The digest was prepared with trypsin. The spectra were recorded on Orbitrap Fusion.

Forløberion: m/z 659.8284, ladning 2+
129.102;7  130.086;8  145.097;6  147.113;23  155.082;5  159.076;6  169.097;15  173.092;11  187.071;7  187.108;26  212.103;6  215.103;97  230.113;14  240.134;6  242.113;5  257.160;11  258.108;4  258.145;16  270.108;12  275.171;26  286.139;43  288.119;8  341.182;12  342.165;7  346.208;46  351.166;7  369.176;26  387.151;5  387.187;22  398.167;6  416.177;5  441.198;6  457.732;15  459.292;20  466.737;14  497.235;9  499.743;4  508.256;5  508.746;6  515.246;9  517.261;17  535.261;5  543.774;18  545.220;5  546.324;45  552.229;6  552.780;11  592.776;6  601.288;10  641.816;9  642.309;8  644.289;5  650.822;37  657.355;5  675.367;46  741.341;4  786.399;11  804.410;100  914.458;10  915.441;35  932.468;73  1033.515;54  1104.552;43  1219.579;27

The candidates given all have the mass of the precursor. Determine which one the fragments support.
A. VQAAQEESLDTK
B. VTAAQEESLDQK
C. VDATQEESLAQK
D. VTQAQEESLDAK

Chosen: C (VDATQEESLAQK). Matching b and y ions: 2 for A, 3 for B, 19 for C and 2 for D.

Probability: 99%
Labelled peaks:
* 147.113 = y1 +K
* 275.171 = y2 +Q
* 346.208 = y3 +A
* 459.292 = y4 +L
* 546.324 = y5 +S
* 675.367 = y6 +E
* 804.410 = y7 +E
* 932.468 = y8 +Q
* 466.737 = y8(2+)
* 1033.515 = y9 +T
* 517.261 = y9(2+)
* 1104.552 = y10 +A
* 552.780 = y10(2+)
* 1219.579 = y11 +D
* 215.103 = b2 +VD
* 286.139 = b3 +A
* 387.187 = b4 +T
* 515.246 = b5 +Q
* 644.289 = b6 +E
* 129.102 = y1-H2O
* 130.086 = y1-NH3
* 257.160 = y2-H2O
* 657.355 = y6-H2O
* 786.399 = y7-H2O
* 914.458 = y8-H2O
* 915.441 = y8-NH3
* 457.732 = y8-H2O(2+)
* 508.256 = y9-H2O(2+)
* 508.746 = y9-NH3(2+)
* 543.774 = y10-H2O(2+)
* 601.288 = y11-H2O(2+)
* 369.176 = b4-H2O
* 497.235 = b5-H2O
* 187.108 = a2
* 258.145 = a3
* 650.822 = precursor-H2O(2+)
* 145.097 = internal-AT-CO
* 155.082 = internal-AT-H2O
* 159.076 = internal-DA-CO
* 173.092 = internal-AT
* 187.071 = internal-DA
* 212.103 = internal-TQ-H2O
* 230.113 = internal-TQ
* 258.108 = internal-QE
* 270.108 = internal-DAT-H2O
* 288.119 = internal-DAT
* 387.151 = internal-QEE
* 416.177 = internal-DATQ